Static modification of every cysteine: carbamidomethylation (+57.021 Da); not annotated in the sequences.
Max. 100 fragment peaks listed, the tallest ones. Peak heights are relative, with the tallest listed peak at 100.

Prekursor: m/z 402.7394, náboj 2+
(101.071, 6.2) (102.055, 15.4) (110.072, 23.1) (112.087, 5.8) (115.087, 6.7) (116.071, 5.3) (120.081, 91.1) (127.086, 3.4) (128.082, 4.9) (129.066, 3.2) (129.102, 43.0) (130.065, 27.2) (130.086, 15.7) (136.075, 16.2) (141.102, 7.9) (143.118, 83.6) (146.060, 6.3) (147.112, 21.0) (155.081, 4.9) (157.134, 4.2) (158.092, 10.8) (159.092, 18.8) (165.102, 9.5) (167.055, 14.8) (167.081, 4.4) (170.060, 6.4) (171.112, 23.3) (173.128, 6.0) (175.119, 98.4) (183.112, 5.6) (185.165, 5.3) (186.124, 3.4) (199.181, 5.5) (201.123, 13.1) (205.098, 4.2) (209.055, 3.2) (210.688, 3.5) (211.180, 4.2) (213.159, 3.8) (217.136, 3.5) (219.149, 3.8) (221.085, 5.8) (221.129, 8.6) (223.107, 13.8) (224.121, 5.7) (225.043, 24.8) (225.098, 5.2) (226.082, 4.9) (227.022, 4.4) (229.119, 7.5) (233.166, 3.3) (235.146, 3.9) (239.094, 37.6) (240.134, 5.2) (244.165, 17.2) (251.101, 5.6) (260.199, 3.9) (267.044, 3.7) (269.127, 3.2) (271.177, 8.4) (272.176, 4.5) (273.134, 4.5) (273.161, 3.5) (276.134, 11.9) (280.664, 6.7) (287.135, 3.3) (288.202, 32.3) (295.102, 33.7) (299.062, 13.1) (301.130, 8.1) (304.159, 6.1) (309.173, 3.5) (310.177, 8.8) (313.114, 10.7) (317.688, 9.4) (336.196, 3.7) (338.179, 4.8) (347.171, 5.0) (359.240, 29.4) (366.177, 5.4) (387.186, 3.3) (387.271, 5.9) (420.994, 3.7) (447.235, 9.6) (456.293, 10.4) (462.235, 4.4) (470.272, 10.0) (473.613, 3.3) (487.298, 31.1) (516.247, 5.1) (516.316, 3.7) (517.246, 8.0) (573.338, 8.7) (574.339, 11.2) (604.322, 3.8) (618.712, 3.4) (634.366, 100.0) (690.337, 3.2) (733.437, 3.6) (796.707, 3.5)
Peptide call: AVFQALR (0.99)
Mods: none
Calculated monoisotopic mass: 803.4654 Da
Share of listed intensity explained: 45%
Cleavages seen: 6 of 6
Protein's organism: Marchantia polymorpha
Measured neutral mass: 803.464 Da
Residues whose order the peaks leave open: none
Assignments:
101.071 → imm(Q)
112.087 → imm(R-NH3)
120.081 → imm(F)
143.118 → a2
158.092 → y1-NH3
171.112 → b2
175.119 → y1
271.177 → y2-NH3
276.134 → int. FQ
288.202 → y2
309.173 → y5-NH3^2+
317.688 → y5^2+
347.171 → int. FQA
359.240 → y3
470.272 → y4-NH3
487.298 → y4
634.366 → y5
733.437 → y6

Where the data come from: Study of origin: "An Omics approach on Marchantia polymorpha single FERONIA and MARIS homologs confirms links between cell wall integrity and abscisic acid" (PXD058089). In terms of species, the sample is from Marchantia polymorpha. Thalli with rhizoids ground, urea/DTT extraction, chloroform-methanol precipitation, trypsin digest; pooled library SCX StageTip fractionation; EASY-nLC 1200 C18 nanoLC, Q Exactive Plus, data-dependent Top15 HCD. Conditions of this sample: run type: fraction series; material: thallus with rhizoids; pooled conditions: Tak-1, Tak-2, Mpfer-1, Mpmri-1; extract: strong cation exchange fractionation; fraction: SCX fraction 8. The sample was digested using trypsin. Fragmentation: HCD; instrument: Q Exactive Plus.